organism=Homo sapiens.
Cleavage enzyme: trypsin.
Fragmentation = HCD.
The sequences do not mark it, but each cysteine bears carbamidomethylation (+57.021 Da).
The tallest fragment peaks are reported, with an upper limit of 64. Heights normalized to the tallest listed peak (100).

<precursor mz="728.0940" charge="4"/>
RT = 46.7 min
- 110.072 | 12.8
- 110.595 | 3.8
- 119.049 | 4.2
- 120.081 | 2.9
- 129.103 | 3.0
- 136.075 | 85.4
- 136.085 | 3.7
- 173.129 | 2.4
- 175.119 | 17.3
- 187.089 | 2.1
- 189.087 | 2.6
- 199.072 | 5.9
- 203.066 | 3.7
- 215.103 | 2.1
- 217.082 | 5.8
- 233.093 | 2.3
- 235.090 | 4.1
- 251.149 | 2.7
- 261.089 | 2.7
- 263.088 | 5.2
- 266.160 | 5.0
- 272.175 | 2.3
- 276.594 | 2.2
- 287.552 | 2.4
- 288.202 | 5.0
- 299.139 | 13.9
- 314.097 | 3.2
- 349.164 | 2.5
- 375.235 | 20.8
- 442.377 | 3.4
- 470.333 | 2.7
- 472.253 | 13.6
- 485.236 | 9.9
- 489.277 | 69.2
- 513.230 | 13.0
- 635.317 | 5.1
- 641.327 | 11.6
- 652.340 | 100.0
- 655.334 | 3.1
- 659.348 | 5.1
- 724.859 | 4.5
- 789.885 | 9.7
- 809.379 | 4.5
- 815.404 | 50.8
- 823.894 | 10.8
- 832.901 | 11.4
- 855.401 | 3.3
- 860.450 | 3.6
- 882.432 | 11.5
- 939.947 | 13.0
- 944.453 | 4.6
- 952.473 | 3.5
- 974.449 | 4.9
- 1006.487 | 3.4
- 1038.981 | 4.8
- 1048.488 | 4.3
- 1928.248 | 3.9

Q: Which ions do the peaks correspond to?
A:
* 175.119 = y1 +R
* 288.202 = y2 +L
* 375.235 = y3 +S
* 489.277 = y4 +N
* 652.340 = y5 +Y
* 815.404 = y6 +Y
* 944.453 = y7 +E
* 263.088 = b2 +MM
* 513.230 = b4 +LH
* 641.327 = b5 +K
* 659.348 = b11^2
* 724.859 = b12^2 +M
* 832.901 = b14^2 +ES
* 882.432 = b15^2 +V
* 939.947 = b16^2 +D
* 472.253 = y4-NH3
* 635.317 = y5-NH3
* 823.894 = b14-H2O^2
* 974.449 = b17-H2O^2
* 1038.981 = b18-H2O^2
* 235.090 = a2
* 485.236 = a4
* 189.087 = int ES-CO
* 199.072 = int ES-H2O
* 203.066 = int DS
* 215.103 = int VD
* 217.082 = int ES
* 233.093 = int ME-CO
* 251.149 = int LH
* 261.089 = int ME
* 266.160 = int HK
* 110.072 = H immonium
* 136.075 = Y immonium

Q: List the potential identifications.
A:
  MMLHKPITLHDMESVDSEYYNSLR (very strong, 99%)

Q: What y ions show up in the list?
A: y1, y2, y3, y4, y5, y6 and y7.

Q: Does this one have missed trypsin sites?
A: It has none.

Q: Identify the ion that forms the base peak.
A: You are looking at y5 at m/z 652.340, which corresponds to the last 5 residues (YNSLR), charge 1+.

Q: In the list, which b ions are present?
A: b2, b4, b5, b11, b12, b14, b15 and b16.